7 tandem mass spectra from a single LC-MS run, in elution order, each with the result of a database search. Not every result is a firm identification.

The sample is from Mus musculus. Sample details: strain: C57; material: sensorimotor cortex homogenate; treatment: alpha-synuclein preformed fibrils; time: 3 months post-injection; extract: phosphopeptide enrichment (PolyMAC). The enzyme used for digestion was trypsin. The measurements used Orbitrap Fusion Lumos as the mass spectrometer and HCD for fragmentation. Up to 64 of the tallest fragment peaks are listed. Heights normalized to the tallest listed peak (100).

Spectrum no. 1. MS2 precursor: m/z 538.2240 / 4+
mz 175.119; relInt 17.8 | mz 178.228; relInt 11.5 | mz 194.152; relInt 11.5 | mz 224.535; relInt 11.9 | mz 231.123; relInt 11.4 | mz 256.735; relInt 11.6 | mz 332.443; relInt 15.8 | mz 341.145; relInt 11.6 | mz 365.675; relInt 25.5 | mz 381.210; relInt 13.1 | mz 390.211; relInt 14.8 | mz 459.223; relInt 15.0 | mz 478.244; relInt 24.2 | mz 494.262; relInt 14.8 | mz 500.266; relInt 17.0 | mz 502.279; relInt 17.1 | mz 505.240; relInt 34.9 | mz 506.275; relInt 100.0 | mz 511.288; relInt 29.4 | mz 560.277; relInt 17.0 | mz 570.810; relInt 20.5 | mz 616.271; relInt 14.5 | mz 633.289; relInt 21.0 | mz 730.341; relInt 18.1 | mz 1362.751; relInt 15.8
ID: SSHC[+57.0215]DS[+79.9663]PPRSQTPQDTNR (confidence 0.50); else SSHC[+57.0215]DSPPRSQT[+79.9663]PQDTNR (confidence 0.10); else S[+79.9663]SHC[+57.0215]DSPPRSQTPQDTNR (confidence 0.10); else SS[+79.9663]HC[+57.0215]DSPPRSQTPQDTNR (confidence 0.10)
These differ only in where the modification sits.
Assigned peaks (best match): [(175.119, "y1"), (341.145, "int(PQD)"), (365.675, "y6^2+"), (390.211, "y3"), (505.240, "y4"), (616.271, "y5-NH3"), (633.289, "y5"), (730.341, "y6")]

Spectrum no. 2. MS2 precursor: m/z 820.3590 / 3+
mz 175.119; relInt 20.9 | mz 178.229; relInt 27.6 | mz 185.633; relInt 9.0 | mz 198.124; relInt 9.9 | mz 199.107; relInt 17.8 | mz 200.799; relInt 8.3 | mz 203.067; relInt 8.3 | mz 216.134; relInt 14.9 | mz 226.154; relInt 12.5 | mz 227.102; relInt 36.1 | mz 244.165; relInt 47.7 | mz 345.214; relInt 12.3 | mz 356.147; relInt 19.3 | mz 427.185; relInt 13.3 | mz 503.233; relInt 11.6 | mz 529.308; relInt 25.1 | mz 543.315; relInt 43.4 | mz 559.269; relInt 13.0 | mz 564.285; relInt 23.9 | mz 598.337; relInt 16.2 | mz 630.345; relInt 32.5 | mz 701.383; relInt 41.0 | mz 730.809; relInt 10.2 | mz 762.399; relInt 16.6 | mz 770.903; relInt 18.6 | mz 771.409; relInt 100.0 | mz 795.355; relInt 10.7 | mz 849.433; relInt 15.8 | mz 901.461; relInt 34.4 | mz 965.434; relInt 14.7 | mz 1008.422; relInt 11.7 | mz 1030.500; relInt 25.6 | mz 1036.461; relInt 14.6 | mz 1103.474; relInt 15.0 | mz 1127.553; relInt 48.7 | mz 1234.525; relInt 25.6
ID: KSS[+79.9663]PKEEVAS[+79.9663]EPEEAASPTTPK (confidence 0.80); else KS[+79.9663]SPKEEVAS[+79.9663]EPEEAASPTTPK (confidence 0.10); else KS[+79.9663]S[+79.9663]PKEEVASEPEEAASPTTPK (confidence 0.05)
These differ only in where the modification sits.
Assigned peaks (best match): [(198.124, "b2-H2O"), (199.107, "b2-NH3"), (216.134, "b2"), (226.154, "y2-H2O"), (227.102, "int(EP)"), (244.165, "y2"), (345.214, "y3"), (356.147, "int(EPE)"), (427.185, "int(PEEA)"), (543.315, "y5"), (564.285, "y11^2+"), (630.345, "y6"), (701.383, "y7"), (730.809, "b13-H3PO4^2+"), (901.461, "y9"), (965.434, "b8"), (1030.500, "y10"), (1036.461, "b9"), (1127.553, "y11"), (1234.525, "b11-H3PO4")]

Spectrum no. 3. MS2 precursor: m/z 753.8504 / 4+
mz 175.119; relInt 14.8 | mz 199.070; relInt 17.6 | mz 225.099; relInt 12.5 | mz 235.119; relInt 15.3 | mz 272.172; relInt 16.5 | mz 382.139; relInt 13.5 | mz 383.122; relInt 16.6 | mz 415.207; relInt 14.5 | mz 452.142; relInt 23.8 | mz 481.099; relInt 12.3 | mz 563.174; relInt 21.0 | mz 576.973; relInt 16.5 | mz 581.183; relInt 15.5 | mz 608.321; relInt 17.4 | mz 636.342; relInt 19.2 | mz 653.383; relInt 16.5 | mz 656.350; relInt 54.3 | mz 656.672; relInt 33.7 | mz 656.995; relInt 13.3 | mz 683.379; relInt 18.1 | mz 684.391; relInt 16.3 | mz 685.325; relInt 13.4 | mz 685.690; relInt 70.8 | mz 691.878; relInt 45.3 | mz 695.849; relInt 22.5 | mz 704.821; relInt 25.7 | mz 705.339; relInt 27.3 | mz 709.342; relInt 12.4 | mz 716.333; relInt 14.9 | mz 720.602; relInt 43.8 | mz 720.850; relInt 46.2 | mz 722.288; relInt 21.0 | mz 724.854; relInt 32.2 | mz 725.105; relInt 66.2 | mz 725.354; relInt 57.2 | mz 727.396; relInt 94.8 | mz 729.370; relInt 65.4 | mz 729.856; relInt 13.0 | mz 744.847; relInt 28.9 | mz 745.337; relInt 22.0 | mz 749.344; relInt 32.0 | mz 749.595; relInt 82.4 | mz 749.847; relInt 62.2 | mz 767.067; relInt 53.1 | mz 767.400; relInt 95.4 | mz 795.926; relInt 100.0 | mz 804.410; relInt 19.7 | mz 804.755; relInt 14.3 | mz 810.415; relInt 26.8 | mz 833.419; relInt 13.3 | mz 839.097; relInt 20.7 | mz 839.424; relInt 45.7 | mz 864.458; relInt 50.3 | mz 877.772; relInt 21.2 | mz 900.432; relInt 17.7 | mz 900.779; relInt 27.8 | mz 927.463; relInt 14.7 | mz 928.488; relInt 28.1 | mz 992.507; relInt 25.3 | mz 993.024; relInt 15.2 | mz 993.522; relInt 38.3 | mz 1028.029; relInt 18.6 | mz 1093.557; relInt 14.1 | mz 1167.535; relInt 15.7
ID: QSS[+79.9663]DSELMAQQHHAASTGLASAAGPARPR (confidence 0.45); else QSSDS[+79.9663]ELMAQQHHAASTGLASAAGPARPR (confidence 0.30); else QS[+79.9663]SDSELMAQQHHAASTGLASAAGPARPR (confidence 0.20)
These differ only in where the modification sits.
Assigned peaks (best match): [(175.119, "y1"), (199.070, "b2-NH3"), (272.172, "y2"), (481.099, "b4-NH3"), (653.383, "y6"), (685.690, "y21^3+"), (691.878, "y15^2+"), (727.396, "y16^2+"), (729.370, "y22^3+"), (749.344, "parent-H2O^4+"), (749.595, "parent-NH3^4+"), (749.847, "parent-NH3^4+ isotope"), (767.067, "y23^3+"), (767.400, "y23^3+ isotope"), (795.926, "y17^2+"), (839.097, "y25^3+"), (839.424, "y25^3+ isotope"), (864.458, "y18^2+"), (928.488, "y19^2+"), (992.507, "y20^2+"), (1028.029, "y21^2+"), (1093.557, "y22^2+")]

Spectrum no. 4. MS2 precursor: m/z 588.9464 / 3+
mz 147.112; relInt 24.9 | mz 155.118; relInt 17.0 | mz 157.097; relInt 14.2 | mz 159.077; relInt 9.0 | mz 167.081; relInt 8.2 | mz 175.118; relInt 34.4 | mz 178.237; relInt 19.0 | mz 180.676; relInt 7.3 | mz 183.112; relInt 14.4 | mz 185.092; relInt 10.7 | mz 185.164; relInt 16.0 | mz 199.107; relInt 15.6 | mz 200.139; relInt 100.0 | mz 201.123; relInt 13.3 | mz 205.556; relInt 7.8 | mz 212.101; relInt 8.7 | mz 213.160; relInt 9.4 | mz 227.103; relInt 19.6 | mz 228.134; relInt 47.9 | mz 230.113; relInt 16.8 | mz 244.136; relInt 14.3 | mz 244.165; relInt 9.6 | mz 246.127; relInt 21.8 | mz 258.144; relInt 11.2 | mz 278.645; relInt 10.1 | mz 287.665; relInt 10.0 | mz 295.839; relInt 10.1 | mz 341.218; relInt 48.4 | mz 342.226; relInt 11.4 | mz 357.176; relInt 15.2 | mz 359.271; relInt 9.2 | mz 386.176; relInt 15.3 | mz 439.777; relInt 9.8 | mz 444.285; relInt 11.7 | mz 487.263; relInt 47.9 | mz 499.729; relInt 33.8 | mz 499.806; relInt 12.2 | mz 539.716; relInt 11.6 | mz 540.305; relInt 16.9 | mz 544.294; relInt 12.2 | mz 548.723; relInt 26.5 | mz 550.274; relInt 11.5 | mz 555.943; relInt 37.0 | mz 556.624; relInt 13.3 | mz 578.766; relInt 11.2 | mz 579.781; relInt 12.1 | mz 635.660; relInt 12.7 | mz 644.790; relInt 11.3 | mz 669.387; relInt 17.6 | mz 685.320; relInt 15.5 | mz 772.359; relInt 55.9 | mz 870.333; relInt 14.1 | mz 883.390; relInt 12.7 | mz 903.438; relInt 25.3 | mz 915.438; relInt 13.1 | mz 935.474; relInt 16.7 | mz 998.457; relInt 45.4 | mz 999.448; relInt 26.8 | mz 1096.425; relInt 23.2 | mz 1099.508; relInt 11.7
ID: NILVQTPESES[+79.9663]PQSR (confidence 0.98)
Assigned peaks: [(175.118, "y1"), (185.164, "int(LV-CO)"), (199.107, "int(TP)"), (200.139, "a2"), (212.101, "int(QT-H2O)"), (213.160, "int(LV)"), (227.103, "int(PE)"), (228.134, "b2"), (230.113, "int(QT)"), (244.136, "y4^2+"), (278.645, "y5-H3PO4^2+"), (341.218, "b3"), (487.263, "y4"), (499.729, "y9-H3PO4^2+"), (539.716, "y9-H2O^2+"), (548.723, "y9^2+"), (669.387, "b6"), (685.320, "y6-H3PO4"), (772.359, "y7-H3PO4"), (870.333, "y7"), (998.457, "y9-H3PO4"), (1096.425, "y9"), (1099.508, "y10-H3PO4")]

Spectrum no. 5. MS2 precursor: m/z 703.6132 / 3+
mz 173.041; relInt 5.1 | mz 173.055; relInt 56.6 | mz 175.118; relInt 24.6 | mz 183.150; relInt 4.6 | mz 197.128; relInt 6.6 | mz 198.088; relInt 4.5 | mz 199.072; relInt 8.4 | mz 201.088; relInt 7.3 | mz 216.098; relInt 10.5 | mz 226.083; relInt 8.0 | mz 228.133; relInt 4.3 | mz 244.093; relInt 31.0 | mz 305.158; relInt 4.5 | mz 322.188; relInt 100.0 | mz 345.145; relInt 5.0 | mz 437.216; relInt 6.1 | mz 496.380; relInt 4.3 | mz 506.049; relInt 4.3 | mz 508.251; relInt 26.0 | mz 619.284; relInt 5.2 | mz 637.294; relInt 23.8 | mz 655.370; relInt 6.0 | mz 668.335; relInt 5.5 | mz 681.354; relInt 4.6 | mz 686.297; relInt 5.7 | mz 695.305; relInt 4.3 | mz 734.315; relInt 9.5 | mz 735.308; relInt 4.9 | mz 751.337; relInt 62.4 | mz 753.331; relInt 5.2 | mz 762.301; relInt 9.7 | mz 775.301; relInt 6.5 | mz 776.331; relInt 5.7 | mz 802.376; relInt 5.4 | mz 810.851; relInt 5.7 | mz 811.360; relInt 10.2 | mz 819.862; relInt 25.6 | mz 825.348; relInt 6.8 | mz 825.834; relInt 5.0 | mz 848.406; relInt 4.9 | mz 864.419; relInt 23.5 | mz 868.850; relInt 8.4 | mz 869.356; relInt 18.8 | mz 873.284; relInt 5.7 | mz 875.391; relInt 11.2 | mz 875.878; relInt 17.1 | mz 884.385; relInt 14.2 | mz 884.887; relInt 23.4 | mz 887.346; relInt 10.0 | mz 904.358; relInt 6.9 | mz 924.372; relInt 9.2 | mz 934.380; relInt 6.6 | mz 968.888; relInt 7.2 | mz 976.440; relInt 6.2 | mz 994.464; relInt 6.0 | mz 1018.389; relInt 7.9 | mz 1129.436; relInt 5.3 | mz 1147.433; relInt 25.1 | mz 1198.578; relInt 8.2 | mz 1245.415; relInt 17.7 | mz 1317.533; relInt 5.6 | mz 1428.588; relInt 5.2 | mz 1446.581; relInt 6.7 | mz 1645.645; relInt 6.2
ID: DGAESSRDS[+79.9663]MEINEADFR (confidence 0.55); else DGAESS[+79.9663]RDSMEINEADFR (confidence 0.35); else DGAES[+79.9663]SRDSMEINEADFR (confidence 0.10)
These differ only in where the modification sits.
Assigned peaks (best match): [(173.055, "b2"), (175.118, "y1"), (201.088, "int(AE)"), (216.098, "a3"), (226.083, "b3-H2O"), (228.133, "int(IN)"), (244.093, "b3"), (305.158, "y2-NH3"), (322.188, "y2"), (437.216, "y3"), (508.251, "y4"), (619.284, "y5-H2O"), (637.294, "y5"), (734.315, "y6-NH3"), (751.337, "y6"), (819.862, "y14-H3PO4^2+"), (864.419, "y7"), (868.850, "y14^2+"), (884.385, "y15-H3PO4^2+"), (884.887, "y15-H3PO4^2+ isotope"), (887.346, "b9-H3PO4"), (924.372, "y15-H2O^2+"), (968.888, "y16^2+"), (976.440, "y8-NH3"), (1018.389, "b10-H3PO4"), (1147.433, "b11-H3PO4"), (1245.415, "b11")]

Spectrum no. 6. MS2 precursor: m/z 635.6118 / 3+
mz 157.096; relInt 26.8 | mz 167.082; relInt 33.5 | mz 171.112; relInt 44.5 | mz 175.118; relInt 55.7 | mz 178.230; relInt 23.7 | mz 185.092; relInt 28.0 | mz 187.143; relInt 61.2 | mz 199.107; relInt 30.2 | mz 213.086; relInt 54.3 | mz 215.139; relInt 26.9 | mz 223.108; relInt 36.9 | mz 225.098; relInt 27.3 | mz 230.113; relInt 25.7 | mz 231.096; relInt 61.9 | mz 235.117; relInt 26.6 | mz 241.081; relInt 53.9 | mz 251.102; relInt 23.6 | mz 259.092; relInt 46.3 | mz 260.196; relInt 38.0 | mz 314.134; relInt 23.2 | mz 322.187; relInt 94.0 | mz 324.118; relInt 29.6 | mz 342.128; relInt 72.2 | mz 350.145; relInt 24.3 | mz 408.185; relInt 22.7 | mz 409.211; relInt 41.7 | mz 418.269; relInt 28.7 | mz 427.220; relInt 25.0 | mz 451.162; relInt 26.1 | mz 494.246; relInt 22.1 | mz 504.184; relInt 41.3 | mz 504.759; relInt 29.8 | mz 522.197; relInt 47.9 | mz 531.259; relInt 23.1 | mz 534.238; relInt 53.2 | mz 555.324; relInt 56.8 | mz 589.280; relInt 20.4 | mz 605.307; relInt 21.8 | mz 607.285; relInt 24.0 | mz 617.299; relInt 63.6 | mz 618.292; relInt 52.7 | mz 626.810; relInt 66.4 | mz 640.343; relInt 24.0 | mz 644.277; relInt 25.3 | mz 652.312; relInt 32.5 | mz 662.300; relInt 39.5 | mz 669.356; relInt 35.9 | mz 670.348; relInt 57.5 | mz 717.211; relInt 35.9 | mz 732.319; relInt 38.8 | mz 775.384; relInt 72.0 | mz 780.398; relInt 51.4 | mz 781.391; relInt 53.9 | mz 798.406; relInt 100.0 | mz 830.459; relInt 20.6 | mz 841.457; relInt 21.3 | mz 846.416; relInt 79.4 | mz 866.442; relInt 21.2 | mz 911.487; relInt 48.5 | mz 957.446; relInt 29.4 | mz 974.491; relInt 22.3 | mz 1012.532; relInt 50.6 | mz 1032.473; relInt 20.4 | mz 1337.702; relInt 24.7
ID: SYSS[+79.9663]PDITQALQEEEK (confidence 0.75); else SYS[+79.9663]SPDITQALQEEEK (confidence 0.15)
These differ only in where the modification sits.
Assigned peaks (best match): [(223.108, "a2"), (251.102, "b2"), (427.220, "int(PDIT)"), (534.238, "y4"), (644.277, "y5-H2O"), (652.312, "y11^2+"), (662.300, "y5"), (717.211, "b6"), (732.319, "b7-H3PO4"), (775.384, "y6"), (846.416, "y7"), (957.446, "y8-NH3"), (974.491, "y8"), (1032.473, "b10-H3PO4")]

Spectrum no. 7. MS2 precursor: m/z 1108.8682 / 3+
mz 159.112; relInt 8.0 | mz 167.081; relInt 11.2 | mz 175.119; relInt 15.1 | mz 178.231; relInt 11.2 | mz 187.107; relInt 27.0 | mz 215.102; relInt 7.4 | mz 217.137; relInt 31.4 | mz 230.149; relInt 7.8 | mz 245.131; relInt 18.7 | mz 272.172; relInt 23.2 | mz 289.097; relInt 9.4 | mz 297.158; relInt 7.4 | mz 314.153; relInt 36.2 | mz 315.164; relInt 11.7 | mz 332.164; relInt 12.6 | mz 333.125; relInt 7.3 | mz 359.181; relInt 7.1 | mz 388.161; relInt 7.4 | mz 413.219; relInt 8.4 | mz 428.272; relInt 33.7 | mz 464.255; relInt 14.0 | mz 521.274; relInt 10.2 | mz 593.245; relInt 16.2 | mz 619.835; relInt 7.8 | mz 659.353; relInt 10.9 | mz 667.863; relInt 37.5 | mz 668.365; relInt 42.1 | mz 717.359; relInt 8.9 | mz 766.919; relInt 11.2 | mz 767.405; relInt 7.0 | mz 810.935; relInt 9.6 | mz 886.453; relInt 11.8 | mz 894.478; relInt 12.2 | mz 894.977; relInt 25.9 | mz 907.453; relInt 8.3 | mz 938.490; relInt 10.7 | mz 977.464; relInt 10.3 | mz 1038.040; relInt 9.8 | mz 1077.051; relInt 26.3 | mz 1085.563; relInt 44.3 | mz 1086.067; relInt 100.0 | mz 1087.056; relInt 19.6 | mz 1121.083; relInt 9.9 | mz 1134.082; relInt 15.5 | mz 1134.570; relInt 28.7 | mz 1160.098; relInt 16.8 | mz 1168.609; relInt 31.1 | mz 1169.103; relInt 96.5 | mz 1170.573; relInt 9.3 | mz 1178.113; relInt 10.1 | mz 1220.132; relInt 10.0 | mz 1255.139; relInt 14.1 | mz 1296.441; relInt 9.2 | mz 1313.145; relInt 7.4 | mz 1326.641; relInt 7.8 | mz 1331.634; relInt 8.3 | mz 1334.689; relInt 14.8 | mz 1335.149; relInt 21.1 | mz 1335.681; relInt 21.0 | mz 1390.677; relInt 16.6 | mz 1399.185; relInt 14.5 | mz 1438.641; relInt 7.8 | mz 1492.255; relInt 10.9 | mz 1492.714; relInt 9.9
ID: MLSVQC[+57.0215]ATPS[+79.9663]PPTSPASPTPPVNPLSSDRPR (confidence 0.80); else MLSVQC[+57.0215]AT[+79.9663]PSPPTSPASPTPPVNPLSSDRPR (confidence 0.05)
These differ only in where the modification sits.
Assigned peaks (best match): [(175.119, "y1"), (217.137, "a2"), (245.131, "b2"), (272.172, "y2"), (297.158, "int(SVQ-H2O)"), (314.153, "b3-H2O"), (315.164, "int(SVQ)"), (332.164, "b3"), (333.125, "int(C[+57.0215]AT)"), (359.181, "y6^2+"), (413.219, "b4-H2O"), (428.272, "y3"), (464.255, "y8^2+"), (521.274, "y9^2+"), (659.353, "y12-NH3^2+"), (667.863, "y12^2+"), (668.365, "y12^2+ isotope"), (717.359, "y6"), (766.919, "y14^2+"), (894.478, "y17^2+"), (894.977, "y17^2+ isotope"), (1077.051, "y21-NH3^2+"), (1085.563, "y21^2+"), (1086.067, "y21^2+ isotope"), (1168.609, "y23-H3PO4^2+")]